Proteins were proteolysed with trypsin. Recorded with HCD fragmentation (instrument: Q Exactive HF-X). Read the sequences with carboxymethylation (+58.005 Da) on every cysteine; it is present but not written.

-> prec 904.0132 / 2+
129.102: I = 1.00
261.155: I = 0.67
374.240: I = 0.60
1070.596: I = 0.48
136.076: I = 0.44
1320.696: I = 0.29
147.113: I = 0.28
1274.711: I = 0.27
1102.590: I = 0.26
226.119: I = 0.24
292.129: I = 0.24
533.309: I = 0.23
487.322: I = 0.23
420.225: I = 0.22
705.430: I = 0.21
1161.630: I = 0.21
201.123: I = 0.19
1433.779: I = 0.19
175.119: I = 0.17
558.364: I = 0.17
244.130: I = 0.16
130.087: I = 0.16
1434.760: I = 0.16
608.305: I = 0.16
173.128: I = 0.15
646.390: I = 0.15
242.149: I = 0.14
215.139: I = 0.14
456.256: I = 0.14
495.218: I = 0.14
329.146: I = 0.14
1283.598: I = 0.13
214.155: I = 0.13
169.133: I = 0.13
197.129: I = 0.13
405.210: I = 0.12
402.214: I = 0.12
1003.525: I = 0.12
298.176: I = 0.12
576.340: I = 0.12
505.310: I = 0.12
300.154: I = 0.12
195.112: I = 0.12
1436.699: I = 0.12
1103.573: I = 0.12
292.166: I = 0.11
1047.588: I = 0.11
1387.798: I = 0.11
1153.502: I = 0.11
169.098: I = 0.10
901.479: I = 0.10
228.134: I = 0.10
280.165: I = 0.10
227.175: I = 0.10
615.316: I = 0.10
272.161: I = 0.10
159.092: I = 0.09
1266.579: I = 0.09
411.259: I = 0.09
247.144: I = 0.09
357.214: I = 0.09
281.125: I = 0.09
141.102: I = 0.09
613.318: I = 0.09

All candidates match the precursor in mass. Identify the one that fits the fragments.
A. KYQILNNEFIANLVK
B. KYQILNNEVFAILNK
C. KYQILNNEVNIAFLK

Answer: B
In terms of matched b and y ions, the counts are 10 for A, 18 for B and 12 for C.

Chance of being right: 99%
Fragment matches:
129.10 → y1-H2O
130.09 → y1-NH3
136.08 → imm Y
147.11 → y1
214.16 → int. QI-CO
227.18 → int. IL
228.13 → int. LN
242.15 → int. QI
244.13 → y2-NH3
247.14 → int. VF
261.16 → y2
292.13 → int. YQ
292.17 → b2
357.21 → y3-NH3
374.24 → y3
402.21 → b3-H2O
420.23 → b3
487.32 → y4
505.31 → a4
533.31 → b4
558.36 → y5
646.39 → b5
705.43 → y6
1003.53 → b8
1047.59 → y9
1102.59 → b9
1161.63 → y10
1274.71 → y11
1320.70 → b11
1387.80 → y12
1433.78 → b12